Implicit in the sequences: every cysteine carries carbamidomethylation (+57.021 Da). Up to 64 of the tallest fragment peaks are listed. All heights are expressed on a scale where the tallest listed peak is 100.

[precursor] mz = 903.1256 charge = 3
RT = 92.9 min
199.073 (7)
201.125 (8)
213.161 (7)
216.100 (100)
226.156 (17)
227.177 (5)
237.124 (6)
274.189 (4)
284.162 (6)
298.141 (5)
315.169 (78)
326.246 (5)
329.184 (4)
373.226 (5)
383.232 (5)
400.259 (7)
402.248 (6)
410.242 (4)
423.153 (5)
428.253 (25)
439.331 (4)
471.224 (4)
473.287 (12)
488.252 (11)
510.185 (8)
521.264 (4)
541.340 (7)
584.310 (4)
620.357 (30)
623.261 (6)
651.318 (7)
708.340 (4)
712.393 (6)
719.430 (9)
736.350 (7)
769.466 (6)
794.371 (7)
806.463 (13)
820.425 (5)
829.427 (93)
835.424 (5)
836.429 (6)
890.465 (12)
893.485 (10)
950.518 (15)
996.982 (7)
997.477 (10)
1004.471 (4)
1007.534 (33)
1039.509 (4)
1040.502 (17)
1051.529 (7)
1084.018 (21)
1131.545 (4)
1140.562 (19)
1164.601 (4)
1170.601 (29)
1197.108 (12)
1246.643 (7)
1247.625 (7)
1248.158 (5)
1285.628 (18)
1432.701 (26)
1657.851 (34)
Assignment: SQVILSSGYDPKFDYGGSSVFAQVR
Confidence: high
Elemental formula: C122H183N31O39
Mass error: +9.6 ppm
Bond coverage: 19 of 24
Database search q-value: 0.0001
Source protein: Putative vitellogenin-2 (A0A4D5RGL4)
Order not fixed by the main ion series: S1-Q2, G8-D10, P11-K12, V24-R25
Interpreted peaks: b2-NH3 = 199.073; int. LS = 201.125; int. VI = 213.161; b2 = 216.100; int. PK = 226.156; int. IL = 227.177; y2 = 274.189; b3-NH3 = 298.141; b3 = 315.169; int. VIL = 326.246; int. PKF = 373.226; a4 = 400.259; y3 = 402.248; b4-H2O = 410.242; int. SGYD = 423.153; b4 = 428.253; y4 = 473.287; int. DPKF = 488.252; b5 = 541.340; y5 = 620.357; int. PKFDY = 651.318; y13-NH3 2+ = 708.340; y6 = 719.430; y7 = 806.463; y15-H2O 2+ = 820.425; y15 2+ = 829.427; y8 = 893.485; y9 = 950.518; y18 2+ = 996.982; y18 2+ iso1 = 997.477; y10 = 1007.534; y19 2+ = 1040.502; y20 2+ = 1084.018; y21-H2O 2+ = 1131.545; y21 2+ = 1140.562; y11 = 1170.601; y22 2+ = 1197.108; y23 2+ = 1246.643; y12 = 1285.628; y13 = 1432.701; y15 = 1657.851

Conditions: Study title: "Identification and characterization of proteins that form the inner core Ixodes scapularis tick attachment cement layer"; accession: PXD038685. The study's record names Ixodes scapularis and Oryctolagus cuniculus. Experimental condition: extract: urea protein extract, trypsin digest. Digestion protease: trypsin. Measurements were performed with Q Exactive HF as the instrument.